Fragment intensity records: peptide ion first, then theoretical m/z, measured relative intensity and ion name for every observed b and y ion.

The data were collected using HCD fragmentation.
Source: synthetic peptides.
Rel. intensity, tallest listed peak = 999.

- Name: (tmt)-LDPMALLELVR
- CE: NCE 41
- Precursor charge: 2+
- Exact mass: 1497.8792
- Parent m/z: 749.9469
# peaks
(175.119 : 350) <y1>
(274.187 : 40) <y2>
(343.254 : 180) <b1>
(387.271 : 160) <y3>
(458.281 : 729) <b2>
(516.314 : 30) <y4>
(555.334 : 50) <b3>
(629.398 : 30) <y5>
(686.374 : 120) <b4>
(742.482 : 40) <y6>
(757.412 : 340) <b5>
(813.519 : 50) <y7>
(870.496 : 240) <b6>
(944.560 : 30) <y8>
(983.580 : 60) <b7>
(1041.613 : 999) <y9>
(1112.622 : 100) <b8>
(1156.639 : 60) <y10>
(1225.706 : 20) <b9>
(1324.775 : 10) <b10>

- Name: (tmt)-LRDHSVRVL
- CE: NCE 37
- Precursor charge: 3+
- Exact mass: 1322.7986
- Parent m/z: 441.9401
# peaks
(132.102 : 160) <y1>
(231.170 : 80) <y2>
(250.181 : 240) <b2++>
(307.695 : 999) <b3++>
(343.254 : 110) <b1>
(355.719 : 110) <y6++>
(376.224 : 160) <b4++>
(387.271 : 100) <y3>
(413.233 : 20) <y7++>
(419.740 : 330) <b5++>
(469.274 : 250) <b6++>
(486.340 : 240) <y4>
(491.283 : 60) <y8++>
(499.355 : 20) <b2>
(573.372 : 749) <y5>
(614.382 : 80) <b3>
(710.431 : 470) <y6>
(825.458 : 90) <y7>
(937.542 : 20) <b6>

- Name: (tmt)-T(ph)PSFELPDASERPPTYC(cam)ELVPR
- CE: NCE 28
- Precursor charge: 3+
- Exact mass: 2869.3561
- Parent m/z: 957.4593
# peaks
(175.119 : 40) <y1>
(272.172 : 90) <y2>
(371.240 : 20) <y3>
(411.184 : 999) <b1>
(484.324 : 110) <y4>
(616.311 : 80) <y10++>
(694.361 : 110) <y11++>
(742.337 : 20) <b4>
(773.397 : 20) <y6>
(802.398 : 20) <y13++>
(820.382 : 80) <b12++>
(837.917 : 699) <y14++>
(871.380 : 50) <b5>
(943.957 : 100) <y16++>
(984.464 : 70) <b6>
(1000.499 : 130) <y17++>
(1065.020 : 50) <y18++>
(1138.554 : 50) <y19++>
(1194.027 : 30) <b18++>
(1196.544 : 70) <b8>
(1230.597 : 889) <y21++>
(1231.614 : 899) <y10>

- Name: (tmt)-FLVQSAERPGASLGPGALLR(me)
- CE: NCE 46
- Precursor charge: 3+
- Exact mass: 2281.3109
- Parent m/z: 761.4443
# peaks
(189.135 : 999) <y1>
(272.184 : 20) <y5++>
(302.219 : 50) <y2>
(377.239 : 749) <b1>
(415.303 : 40) <y3>
(486.340 : 20) <y4>
(490.323 : 669) <b2>
(543.361 : 40) <y5>
(580.835 : 20) <b8++>
(589.391 : 430) <b3>
(639.886 : 60) <y13++>
(640.414 : 100) <y6>
(697.436 : 160) <y7>
(717.450 : 220) <b4>
(736.907 : 80) <b12++>
(793.449 : 60) <b13++>
(804.482 : 120) <b5>
(810.520 : 50) <y8>
(821.959 : 110) <b14++>
(847.471 : 20) <y17++>
(875.519 : 50) <b6>
(897.552 : 80) <y9>
(898.996 : 90) <b16++>
(934.515 : 20) <b17++>
(968.589 : 40) <y10>
(1004.561 : 70) <b7>
(1025.610 : 50) <y11>
(1122.663 : 220) <y12>

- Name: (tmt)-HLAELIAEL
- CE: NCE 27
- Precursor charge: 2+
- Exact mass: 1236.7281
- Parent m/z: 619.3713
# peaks
(132.102 : 30) <y1>
(261.145 : 90) <y2>
(332.182 : 120) <y3>
(340.700 : 160) <b4++>
(367.229 : 10) <b1>
(397.242 : 999) <b5++>
(445.266 : 40) <y4>
(453.784 : 649) <b6++>
(480.313 : 40) <b2>
(489.303 : 629) <b7++>
(551.350 : 40) <b3>
(553.824 : 360) <b8++>
(680.393 : 160) <b4>
(793.477 : 480) <b5>
(906.561 : 350) <b6>
(977.598 : 240) <b7>
(1106.641 : 40) <b8>

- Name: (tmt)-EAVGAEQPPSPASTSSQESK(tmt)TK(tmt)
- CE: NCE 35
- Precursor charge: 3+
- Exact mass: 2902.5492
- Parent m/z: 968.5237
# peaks
(359.213 : 130) <b1>
(376.276 : 60) <y1>
(430.250 : 190) <b2>
(461.310 : 70) <y4++>
(477.323 : 50) <y2>
(525.832 : 30) <y5++>
(529.318 : 220) <b3>
(586.340 : 140) <b4>
(589.861 : 20) <y6++>
(633.377 : 30) <y7++>
(657.377 : 230) <b5>
(676.893 : 50) <y8++>
(727.417 : 40) <y9++>
(770.933 : 60) <y10++>
(786.419 : 380) <b6>
(834.581 : 40) <y3>
(854.978 : 310) <y12++>
(898.494 : 90) <y13++>
(914.478 : 839) <b7>
(921.613 : 100) <y4>
(947.020 : 190) <y14++>
(995.547 : 999) <y15++>
(1011.531 : 40) <b8>
(1050.656 : 70) <y5>
(1059.576 : 30) <y16++>
(1124.097 : 20) <y17++>
(1159.616 : 20) <y18++>
(1178.714 : 40) <y6>
(1188.126 : 60) <y19++>
(1195.616 : 80) <b10>
(1214.124 : 20) <b20++>
(1237.661 : 20) <y20++>
(1264.648 : 20) <b21++>
(1265.747 : 60) <y7>
(1273.179 : 20) <y21++>
(1352.779 : 80) <y8>
(1453.826 : 40) <y9>
(1540.858 : 50) <y10>
(1551.785 : 20) <b14>
(1611.895 : 20) <y11>
(1708.948 : 80) <y12>
(1795.980 : 20) <y13>
(1893.033 : 40) <y14>
(1990.086 : 20) <y15>

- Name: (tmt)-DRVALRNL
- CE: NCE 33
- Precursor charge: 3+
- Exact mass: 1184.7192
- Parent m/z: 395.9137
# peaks
(132.102 : 200) <y1>
(251.153 : 999) <b2++>
(300.687 : 95) <b3++>
(336.206 : 284) <b4++>
(343.221 : 158) <y6++>
(345.197 : 715) <b1>
(392.748 : 442) <b5++>
(402.246 : 515) <y3>
(421.272 : 652) <y7++>
(470.798 : 158) <b6++>
(515.330 : 810) <y4>
(586.367 : 841) <y5>
(685.436 : 400) <y6>
(784.488 : 53) <b5>

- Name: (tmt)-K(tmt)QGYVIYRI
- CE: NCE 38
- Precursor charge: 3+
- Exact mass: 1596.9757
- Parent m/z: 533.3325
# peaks
(132.102 : 50) <y1>
(288.203 : 40) <y2>
(294.218 : 200) <b1++>
(358.247 : 140) <b2++>
(386.758 : 140) <b3++>
(451.266 : 90) <y3>
(468.289 : 539) <b4++>
(517.824 : 999) <b5++>
(564.350 : 90) <y4>
(574.366 : 829) <b6++>
(655.897 : 310) <b7++>
(663.419 : 110) <y5>
(826.482 : 50) <y6>
(883.504 : 130) <y7>
(1011.562 : 110) <y8>

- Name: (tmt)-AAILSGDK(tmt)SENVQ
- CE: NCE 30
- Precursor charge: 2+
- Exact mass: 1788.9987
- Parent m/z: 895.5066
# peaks
(301.207 : 619) <b1>
(372.244 : 330) <b2>
(485.328 : 350) <b3>
(598.413 : 240) <b4>
(607.879 : 110) <b8++>
(651.395 : 80) <b9++>
(685.445 : 140) <b5>
(715.916 : 290) <b10++>
(772.938 : 999) <b11++>
(822.472 : 809) <b12++>
(857.493 : 240) <b7>
(933.520 : 370) <y6>
(1105.569 : 120) <y8>
(1192.601 : 160) <y9>
(1305.685 : 180) <y10>
(1489.806 : 110) <y12>